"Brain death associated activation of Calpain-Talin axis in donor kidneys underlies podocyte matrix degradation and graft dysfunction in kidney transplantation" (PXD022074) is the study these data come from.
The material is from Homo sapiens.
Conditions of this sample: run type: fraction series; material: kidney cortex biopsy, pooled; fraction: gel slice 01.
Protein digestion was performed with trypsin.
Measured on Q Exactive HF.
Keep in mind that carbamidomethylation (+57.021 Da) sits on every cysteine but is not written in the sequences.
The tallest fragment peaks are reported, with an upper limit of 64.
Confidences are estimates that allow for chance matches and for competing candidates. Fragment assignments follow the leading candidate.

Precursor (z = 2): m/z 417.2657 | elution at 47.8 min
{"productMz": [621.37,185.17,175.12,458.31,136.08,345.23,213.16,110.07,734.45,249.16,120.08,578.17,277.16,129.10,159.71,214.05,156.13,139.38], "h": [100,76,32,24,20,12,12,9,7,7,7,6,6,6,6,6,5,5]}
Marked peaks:
621.37 y5
185.17 a2
175.12 y1
458.31 y4
136.08 imm(Y)
345.23 y3
213.16 b2
249.16 internal-IY-CO
277.16 internal-IY
Top candidate: VIYLGLR
Match confidence: high, 99%
Next best: none found
Modified residues: none
Elemental formula: C40H68N10O9
Monoisotopic mass: 832.5171 Da
Error: -0.3 ppm
Matched intensity: 84%
Backbone bonds with an ion: 4 of 6